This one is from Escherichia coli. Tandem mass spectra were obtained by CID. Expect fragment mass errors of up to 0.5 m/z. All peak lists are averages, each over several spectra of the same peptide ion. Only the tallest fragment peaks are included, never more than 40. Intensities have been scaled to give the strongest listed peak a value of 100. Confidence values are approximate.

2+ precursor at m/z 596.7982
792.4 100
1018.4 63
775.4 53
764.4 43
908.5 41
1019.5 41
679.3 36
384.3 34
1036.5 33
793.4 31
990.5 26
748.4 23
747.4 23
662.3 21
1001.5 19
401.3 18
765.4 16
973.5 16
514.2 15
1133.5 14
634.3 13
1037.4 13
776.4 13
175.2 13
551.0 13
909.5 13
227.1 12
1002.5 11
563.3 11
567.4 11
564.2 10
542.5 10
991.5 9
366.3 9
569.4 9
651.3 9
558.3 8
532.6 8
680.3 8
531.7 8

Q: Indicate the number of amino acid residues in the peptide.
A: It has 9 residues.

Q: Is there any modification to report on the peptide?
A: Affirmative: carbamidomethylation on C3.

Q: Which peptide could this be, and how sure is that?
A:
1. RQC(cam)YALPER 99%

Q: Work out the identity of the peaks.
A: 175.2 (y(1)); 401.3 (y(3)); 514.2 (y(4)); 567.4 (y(5)-H2O); 651.3 (a(5)); 662.3 (b(5)-NH3); 679.3 (b(5)); 680.3 (b(5) 13C); 748.4 (y(6)); 775.4 (b(6)-NH3); 776.4 (b(6)-NH3 13C); 792.4 (b(6)); 793.4 (b(6) 13C); 908.5 (y(7)); 909.5 (y(7) 13C); 990.5 (a(8)); 1001.5 (b(8)-NH3); 1002.5 (b(8)-NH3 13C); 1018.4 (b(8)); 1019.5 (b(8) 13C); 1036.5 (y(8)); 1037.4 (y(8) 13C)

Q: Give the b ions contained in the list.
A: b5, b6 and b8.